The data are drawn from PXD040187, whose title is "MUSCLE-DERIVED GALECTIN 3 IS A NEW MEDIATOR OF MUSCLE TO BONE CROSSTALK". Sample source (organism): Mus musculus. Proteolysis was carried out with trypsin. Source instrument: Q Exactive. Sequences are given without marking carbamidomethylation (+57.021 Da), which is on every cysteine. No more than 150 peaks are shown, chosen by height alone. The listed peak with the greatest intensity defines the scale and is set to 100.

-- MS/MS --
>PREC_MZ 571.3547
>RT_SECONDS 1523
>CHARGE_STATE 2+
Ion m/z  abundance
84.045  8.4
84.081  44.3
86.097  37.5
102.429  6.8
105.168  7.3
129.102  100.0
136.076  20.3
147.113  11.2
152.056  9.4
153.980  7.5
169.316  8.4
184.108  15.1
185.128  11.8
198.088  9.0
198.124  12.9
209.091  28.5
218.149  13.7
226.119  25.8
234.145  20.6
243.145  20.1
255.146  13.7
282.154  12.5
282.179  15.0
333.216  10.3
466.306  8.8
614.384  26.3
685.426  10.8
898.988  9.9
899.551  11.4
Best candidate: NKTIAPALVSK
Reliability: 99%
Modified residues: none; Chemical formula: C51H92N14O15; Calculated mass: 1140.6867 Da; Mass error: +7.2 ppm; Share of listed intensity explained: 62%; Precursor neutral mass: 1140.695 Da
Matched peaks: 84.081 (immonium K-NH3), 86.097 (immonium L/I), 129.102 (y1-H2O+), 147.113 (y1+), 226.119 (b2-NH3+), 234.145 (y2+), 243.145 (b2+), 282.179 (internal-IAP), 333.216 (y3+), 614.384 (y6+), 685.426 (y7+), 899.551 (y9+)